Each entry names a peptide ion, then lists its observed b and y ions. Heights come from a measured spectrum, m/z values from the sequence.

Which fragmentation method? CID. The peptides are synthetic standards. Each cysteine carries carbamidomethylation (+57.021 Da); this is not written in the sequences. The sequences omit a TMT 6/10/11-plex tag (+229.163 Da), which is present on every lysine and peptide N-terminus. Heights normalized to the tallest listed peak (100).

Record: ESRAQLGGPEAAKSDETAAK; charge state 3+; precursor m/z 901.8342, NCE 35
359.213 2 b1
376.276 8 y1
446.245 1 b2
447.313 6 y2
518.350 6 y3
563.314 1 b9^2+
602.346 4 b3
619.398 13 y4
627.836 7 b10^2+
654.382 6 y8^2+
663.354 3 b11^2+
673.383 2 b4
689.901 6 y9^2+
698.873 3 b12^2+
725.419 22 y10^2+
748.440 38 y5
789.941 2 y11^2+
801.442 4 b5
838.467 9 y12^2+
863.467 15 y6
866.978 4 y13^2+
877.502 17 b13^2+
914.526 4 b6
921.018 3 b14^2+
950.499 11 y7
952.030 7 y15^2+
971.547 4 b7
978.531 100 b15^2+
1016.060 2 y16^2+
1028.569 4 b8
1043.052 13 b16^2+
1051.578 6 y17^2+
1093.576 6 b17^2+
1129.095 5 b18^2+
1129.629 6 y18^2+
1164.613 13 b19^2+
1173.145 10 y19^2+
1254.664 12 b10
1307.757 2 y8
1325.701 2 b11
1378.794 2 y9
1396.738 3 b12
1449.831 2 y10

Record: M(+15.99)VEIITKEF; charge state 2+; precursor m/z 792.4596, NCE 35
377.206 18 b1
433.763 1 y5^2+
476.274 9 b2
554.826 4 y7^2+
604.360 6 y8^2+
605.317 27 b3
645.399 69 b7^2+
652.387 31 y3
709.920 100 b8^2+
718.401 42 b4
753.434 51 y4
831.485 17 b5
866.518 38 y5
932.532 6 b6
979.603 42 y6
1108.645 33 y7
1207.714 36 y8
1418.833 1 b8

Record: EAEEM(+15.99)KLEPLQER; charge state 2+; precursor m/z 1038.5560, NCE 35
359.213 6 b1
430.250 4 b2
432.220 3 y3
545.304 2 y4
559.292 14 b3
621.374 1 y8^2+
642.357 100 y5
653.360 1 b7^2+
688.335 19 b4
694.892 8 y9^2+
717.881 3 b8^2+
759.413 10 y10^2+
771.400 17 y6
822.950 1 b10^2+
823.935 3 y11^2+
835.370 4 b5
859.453 25 y12^2+
884.484 10 y7
886.979 3 b11^2+
951.500 10 b12^2+
1192.628 7 b6
1241.741 14 y8
1305.712 9 b7
1388.777 10 y9
1434.755 56 b8
1517.819 9 y10
1644.892 3 b10
1646.862 3 y11
1717.899 4 y12
1772.950 2 b11
1901.993 16 b12